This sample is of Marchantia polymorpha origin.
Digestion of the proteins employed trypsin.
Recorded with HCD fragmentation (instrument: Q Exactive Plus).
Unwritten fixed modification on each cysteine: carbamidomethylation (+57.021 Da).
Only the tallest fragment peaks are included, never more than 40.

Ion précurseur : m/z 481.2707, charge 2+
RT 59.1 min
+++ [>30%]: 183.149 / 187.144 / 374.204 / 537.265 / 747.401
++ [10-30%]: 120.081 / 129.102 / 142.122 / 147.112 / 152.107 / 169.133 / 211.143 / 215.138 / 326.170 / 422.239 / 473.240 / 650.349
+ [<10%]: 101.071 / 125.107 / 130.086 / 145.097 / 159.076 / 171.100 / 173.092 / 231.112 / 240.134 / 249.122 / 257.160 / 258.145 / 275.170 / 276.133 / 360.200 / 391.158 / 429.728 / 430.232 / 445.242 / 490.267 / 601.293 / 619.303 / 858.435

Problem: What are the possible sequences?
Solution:
* LTPIDFQK (confidence 99%)

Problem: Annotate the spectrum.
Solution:
147.112	y1
275.170	y2
422.239	y3
537.265	y4
650.349	y5
747.401	y6
374.204	y6^2+
215.138	b2
129.102	y1-18
130.086	y1-17
257.160	y2-18
258.145	y2-17
187.144	a2
183.149	int PI-28
211.143	int PI
276.133	int FQ
326.170	int PID
391.158	int DFQ
473.240	int PIDF
601.293	int PIDFQ
101.071	Q immonium
120.081	F immonium

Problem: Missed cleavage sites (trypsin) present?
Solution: Count: 0.

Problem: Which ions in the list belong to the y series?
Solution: y1, y2, y3, y4, y5 and y6.

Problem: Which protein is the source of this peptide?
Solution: Ubiquitin-activating enzyme E1 C-terminal domain-containing protein (AXG93_2036s1040, A0A176VYH8), residues 892 to 899.

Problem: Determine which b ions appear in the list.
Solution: b2.